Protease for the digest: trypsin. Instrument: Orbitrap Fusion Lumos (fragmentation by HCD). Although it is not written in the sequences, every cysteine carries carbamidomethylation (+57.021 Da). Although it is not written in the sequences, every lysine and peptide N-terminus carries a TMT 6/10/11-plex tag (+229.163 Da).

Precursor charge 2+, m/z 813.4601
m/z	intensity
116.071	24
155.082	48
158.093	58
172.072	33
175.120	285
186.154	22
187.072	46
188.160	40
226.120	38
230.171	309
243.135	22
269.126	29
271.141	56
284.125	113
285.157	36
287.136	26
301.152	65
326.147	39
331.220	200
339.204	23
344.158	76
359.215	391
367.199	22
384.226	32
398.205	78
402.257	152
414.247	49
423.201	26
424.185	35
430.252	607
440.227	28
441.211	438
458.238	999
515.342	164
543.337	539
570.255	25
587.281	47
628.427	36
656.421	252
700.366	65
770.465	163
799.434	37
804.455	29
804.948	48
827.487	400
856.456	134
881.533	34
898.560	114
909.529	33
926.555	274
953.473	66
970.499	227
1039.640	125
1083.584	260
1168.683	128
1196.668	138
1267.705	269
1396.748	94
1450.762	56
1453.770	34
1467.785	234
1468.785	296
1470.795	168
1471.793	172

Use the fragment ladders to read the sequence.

Precursor at m/z 813.4601 and 2+, hence neutral mass 1624.906 Da.

y series, reading in from the C-terminus, initial value water plus a proton (19.018):
y1 175.120: +156.102 = R
y(n) 458.238: +283.118 = maybe P + W; order not shown
y(n) 587.281: +129.043 = E
y(n) 700.366: +113.085 = L/I
y(n) 799.434: +99.068 = V
y(n) 856.456: +57.022 = G
y(n) 970.499: +114.043 = N
y(n) 1083.584: +113.085 = L/I
y(n) 1196.668: +113.084 = L/I
y(n) 1267.705: +71.037 = A
From the last y ion up to MH+: 358.21 = E with the terminal +229.16

b ladder as read from the N-terminus, with a proton (1.007) as the base:
b1 359.215: +358.208 = E with the terminal +229.16
b2 430.252: +71.037 = A
b3 543.337: +113.085 = L/I
b4 656.421: +113.084 = L/I
b5 770.465: +114.044 = N
b6 827.487: +57.022 = G
b7 926.555: +99.068 = V
b8 1039.640: +113.085 = L/I
b9 1168.683: +129.043 = E

Combined: EALLNGVLE[283.118]R. These steps give only the mass of each gap. Mass does not tell L from I, so L stands for either.

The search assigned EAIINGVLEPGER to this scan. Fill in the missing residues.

Gap 283.118 -> PGE (283.117)
The whole peptide comes to 1624.899 Da, against 1624.906 measured.

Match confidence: 99%
Marked peaks: int(PG) 155.082, y1-NH3 158.093, int(NG) 172.072, y1 175.120, int(GE) 187.072, cleaved tag 230.171, int(LE) 243.135, int(NGV) 271.141, int(EPG) 284.125, int(ING) 285.157, y2-NH3 287.136, a1 331.220, y3-NH3 344.158, b1 359.215, int(INGV) 384.226, a2 402.257, b2 430.252, y4-H2O 440.227, y4-NH3 441.211, y4 458.238, a3 515.342, b3 543.337, y5-NH3 570.255, y5 587.281, a4 628.427, b4 656.421, y6 700.366, b5 770.465, y7 799.434, parent-H2O^2 804.455, parent-NH3^2 804.948, b6 827.487, y8 856.456, a7 898.560, b7-NH3 909.529, b7 926.555, y9-NH3 953.473, y9 970.499, b8 1039.640, y10 1083.584, b9 1168.683, y11 1196.668, y12 1267.705